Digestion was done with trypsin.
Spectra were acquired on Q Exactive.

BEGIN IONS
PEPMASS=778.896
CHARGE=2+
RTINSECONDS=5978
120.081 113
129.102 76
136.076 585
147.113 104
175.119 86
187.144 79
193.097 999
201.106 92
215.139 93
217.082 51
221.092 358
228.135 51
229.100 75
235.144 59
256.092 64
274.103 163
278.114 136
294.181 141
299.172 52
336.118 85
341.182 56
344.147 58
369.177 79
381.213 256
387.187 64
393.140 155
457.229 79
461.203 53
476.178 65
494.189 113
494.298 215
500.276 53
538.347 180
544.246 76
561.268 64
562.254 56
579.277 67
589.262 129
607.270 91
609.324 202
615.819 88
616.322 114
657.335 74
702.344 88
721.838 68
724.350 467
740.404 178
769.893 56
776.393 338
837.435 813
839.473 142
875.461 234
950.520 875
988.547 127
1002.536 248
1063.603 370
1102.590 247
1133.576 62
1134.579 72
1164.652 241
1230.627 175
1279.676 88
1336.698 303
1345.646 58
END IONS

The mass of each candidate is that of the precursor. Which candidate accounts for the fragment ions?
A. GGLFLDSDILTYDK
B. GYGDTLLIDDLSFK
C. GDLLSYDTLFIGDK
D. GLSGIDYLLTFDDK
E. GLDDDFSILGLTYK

B, which is GYGDTLLIDDLSFK. Series b and y, matched ions: 2 for A, 17 for B, 1 for C, 1 for D and 1 for E.

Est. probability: 99%
Peak labels: 120.081: imm(F), 129.102: y1-18, 136.076: imm(Y), 147.113: y1, 187.144: int. TL-28, 193.097: a2, 215.139: int. TL, 217.082: int. DT, 221.092: b2, 256.092: int. GDT-18, 274.103: int. GDT, 278.114: b3, 294.181: y2, 336.118: int. YGD, 344.147: int. IDD, 381.213: y3, 387.187: int. GDTL, 393.140: b4, 457.229: int. LIDD, 476.178: b5-18, 494.189: b5, 494.298: y4, 579.277: a6, 589.262: b6-18, 607.270: b6, 609.324: y5, 702.344: b7-18, 724.350: y6, 769.893: parent-18^2, 837.435: y7, 950.520: y8, 1063.603: y9, 1164.652: y10, 1279.676: y11, 1336.698: y12